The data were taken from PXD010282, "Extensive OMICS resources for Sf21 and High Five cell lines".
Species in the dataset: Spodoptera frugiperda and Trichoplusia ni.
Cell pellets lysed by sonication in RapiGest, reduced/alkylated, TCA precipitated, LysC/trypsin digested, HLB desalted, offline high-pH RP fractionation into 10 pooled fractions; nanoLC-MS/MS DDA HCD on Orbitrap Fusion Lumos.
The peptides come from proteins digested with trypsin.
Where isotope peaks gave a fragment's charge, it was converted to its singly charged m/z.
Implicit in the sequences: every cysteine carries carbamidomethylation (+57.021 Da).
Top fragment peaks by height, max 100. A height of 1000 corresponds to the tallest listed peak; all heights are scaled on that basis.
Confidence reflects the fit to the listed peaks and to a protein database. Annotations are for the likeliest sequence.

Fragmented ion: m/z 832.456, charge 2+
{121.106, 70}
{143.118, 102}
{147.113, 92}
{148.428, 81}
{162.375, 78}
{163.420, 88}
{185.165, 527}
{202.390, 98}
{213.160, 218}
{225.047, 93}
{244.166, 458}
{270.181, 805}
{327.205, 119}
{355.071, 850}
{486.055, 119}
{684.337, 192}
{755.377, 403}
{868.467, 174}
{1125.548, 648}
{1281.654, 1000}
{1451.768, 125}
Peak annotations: 147.113: y1, 244.166: y2, 684.337: y5, 755.377: y6, 868.467: y7, 1125.548: y9, 1281.654: y11, 1451.768: y13, 213.160: b2, 270.181: b3, 185.165: a2, 327.205: int VGIG
Best hit: IVGIGVEQLAYNYPK - firm, 99%
Molecular formula: C78H122N18O22; Theoretical neutral mass: 1662.8981 Da; Share of listed intensity explained: 75%; Bonds covered: 9 of 14; From protein: Chloride channel protein (LOC113504294, A0A7E5WQA5); Protein positions: 586-600; Residues the ladder does not order: I1-V2, G5-V6, E7-Q8, Y11-Y13